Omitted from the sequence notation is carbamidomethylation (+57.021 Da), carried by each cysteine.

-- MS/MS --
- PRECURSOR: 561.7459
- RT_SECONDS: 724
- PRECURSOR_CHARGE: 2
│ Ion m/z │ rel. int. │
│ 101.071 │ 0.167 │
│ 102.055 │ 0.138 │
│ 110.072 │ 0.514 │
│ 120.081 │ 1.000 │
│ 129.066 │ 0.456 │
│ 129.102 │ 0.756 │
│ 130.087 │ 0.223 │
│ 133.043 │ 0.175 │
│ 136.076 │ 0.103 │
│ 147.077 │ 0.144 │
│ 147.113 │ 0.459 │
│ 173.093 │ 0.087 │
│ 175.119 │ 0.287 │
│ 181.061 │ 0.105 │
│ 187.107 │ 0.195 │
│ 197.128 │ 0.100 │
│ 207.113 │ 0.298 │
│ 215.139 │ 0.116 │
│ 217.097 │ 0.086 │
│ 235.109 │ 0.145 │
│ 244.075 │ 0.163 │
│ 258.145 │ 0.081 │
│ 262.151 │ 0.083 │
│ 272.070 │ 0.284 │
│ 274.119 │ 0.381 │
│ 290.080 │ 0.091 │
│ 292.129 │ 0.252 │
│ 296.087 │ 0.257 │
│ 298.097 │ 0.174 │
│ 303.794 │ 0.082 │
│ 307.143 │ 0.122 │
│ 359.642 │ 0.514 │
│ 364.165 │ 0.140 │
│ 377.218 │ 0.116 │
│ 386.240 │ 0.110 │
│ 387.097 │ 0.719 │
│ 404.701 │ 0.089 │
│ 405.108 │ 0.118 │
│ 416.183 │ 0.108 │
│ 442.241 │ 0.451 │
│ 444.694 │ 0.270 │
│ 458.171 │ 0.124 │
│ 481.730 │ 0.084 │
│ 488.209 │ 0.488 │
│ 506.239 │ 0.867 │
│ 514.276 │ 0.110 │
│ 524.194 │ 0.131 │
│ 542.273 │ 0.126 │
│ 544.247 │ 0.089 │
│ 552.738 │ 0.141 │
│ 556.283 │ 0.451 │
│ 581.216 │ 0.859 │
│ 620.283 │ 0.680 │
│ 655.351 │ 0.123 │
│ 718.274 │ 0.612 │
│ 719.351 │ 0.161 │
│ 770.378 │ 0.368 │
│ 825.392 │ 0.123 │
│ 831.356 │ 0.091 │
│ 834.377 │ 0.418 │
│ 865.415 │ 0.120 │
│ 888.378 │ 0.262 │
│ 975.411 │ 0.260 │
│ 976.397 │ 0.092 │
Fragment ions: y(1) +K 147.113, y(2) +C 307.143, y(3) +G 364.165, y(4) +C 524.194, y(5) +G 581.216, y(6) +H 718.274, y(6)^2 359.642, y(7) +L 831.356, y(7)^2 416.183, y(8) +G 888.378, y(8)^2 444.694, y(9) +S 975.411, y(9)^2 488.209, b(2) +FS 235.109, b(3) +G 292.129, b(5) +LH 542.273, y(1)-18 129.102, y(1)-17 130.087, b(2)-18 217.097, b(3)-18 274.119, a(2) 207.113, a(5) 514.276, precursor-18^2 552.738, int SGL 258.145, imm(H) 110.072, imm(F) 120.081, imm(C(cam)) 133.043
Sequence: FSGLHGCGCK (99%)
Mods: only the fixed ones; Chemical formula: C46H71N15O14S2; Theoretical neutral mass: 1121.4746 Da; Mass error: +2.3 ppm; Explained intensity: 51%; Protein: Uncharacterized protein LOC116296194 (LOC116296194, A0A6P8HUF2); Location: 63-72

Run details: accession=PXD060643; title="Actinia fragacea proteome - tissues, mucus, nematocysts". Sample from Actinia fragacea. Sample details: extract: SDT buffer protein extract, trypsin digest. The proteins were cleaved with trypsin. Fragmentation by HCD; spectra measured on Q Exactive HF.